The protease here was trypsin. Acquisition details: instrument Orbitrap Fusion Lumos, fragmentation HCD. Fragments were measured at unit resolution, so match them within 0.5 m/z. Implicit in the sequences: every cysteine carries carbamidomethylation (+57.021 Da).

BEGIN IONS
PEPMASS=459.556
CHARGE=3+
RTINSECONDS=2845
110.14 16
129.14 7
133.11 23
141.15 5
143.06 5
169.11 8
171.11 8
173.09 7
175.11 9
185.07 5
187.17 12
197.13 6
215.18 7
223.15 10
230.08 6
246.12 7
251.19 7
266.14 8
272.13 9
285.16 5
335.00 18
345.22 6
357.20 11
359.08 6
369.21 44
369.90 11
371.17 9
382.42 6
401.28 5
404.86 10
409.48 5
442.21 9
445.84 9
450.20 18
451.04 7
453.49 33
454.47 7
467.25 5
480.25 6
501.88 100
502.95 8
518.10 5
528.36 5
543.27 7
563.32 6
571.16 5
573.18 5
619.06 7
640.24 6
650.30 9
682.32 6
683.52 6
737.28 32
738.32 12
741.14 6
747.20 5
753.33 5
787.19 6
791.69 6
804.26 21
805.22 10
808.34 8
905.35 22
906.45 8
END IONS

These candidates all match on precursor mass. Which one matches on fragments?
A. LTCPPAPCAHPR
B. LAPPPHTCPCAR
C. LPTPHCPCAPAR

Choose A, LTCPPAPCAHPR.

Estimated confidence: 0.99
Peak identities:
ion	m/z
y9 2+	501.88
y6 2+ or b7 2+	369.21
y6 or b7	737.28
y8	905.35
y9 3+	335.00
H immonium	110.14
a2	187.17
b3-H2O	357.20
y7 2+	404.86
y1	175.11
y2	272.13
y7	808.34
y8 M+1	906.45
b2	215.18
y4	480.25
b2-H2O	197.13